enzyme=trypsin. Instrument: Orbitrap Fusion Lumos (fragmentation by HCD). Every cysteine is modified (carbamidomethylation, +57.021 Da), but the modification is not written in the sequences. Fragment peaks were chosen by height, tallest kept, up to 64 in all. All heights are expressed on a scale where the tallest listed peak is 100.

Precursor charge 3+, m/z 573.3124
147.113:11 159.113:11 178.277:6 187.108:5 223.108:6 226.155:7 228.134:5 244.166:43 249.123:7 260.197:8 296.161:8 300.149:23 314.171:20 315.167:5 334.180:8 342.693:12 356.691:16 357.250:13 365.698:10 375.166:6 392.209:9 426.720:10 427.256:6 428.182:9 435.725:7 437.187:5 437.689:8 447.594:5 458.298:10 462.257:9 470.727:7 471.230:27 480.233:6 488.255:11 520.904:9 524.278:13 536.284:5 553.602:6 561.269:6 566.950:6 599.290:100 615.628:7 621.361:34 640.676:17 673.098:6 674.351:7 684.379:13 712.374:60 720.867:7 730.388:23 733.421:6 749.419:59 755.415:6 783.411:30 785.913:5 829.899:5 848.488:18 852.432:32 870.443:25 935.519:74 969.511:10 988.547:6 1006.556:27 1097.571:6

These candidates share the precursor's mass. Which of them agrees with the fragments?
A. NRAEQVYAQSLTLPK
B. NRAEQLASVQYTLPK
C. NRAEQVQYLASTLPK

Final answer: B, NRAEQLASVQYTLPK.

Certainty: 0.99
Labelled peaks: y1 = 147.113 | internal SV-CO = 159.113 | internal SV = 187.108 | y2-H2O = 226.155 | internal VQ = 228.134 | y2 = 244.166 | b5^2+ = 300.149 | internal SVQ = 315.167 | b6^2+ = 356.691 | y3 = 357.250 | b7^2+ = 392.209 | b8-H2O^2+ = 426.720 | b8^2+ = 435.725 | y4 = 458.298 | b4 = 471.230 | b5 = 599.290 | y5 = 621.361 | a6 = 684.379 | b6 = 712.374 | y6 = 749.419 | a7 = 755.415 | b7 = 783.411 | y7 = 848.488 | b8-H2O = 852.432 | b8 = 870.443 | y8 = 935.519 | b9 = 969.511 | y9-H2O = 988.547 | y9 = 1006.556 | b10 = 1097.571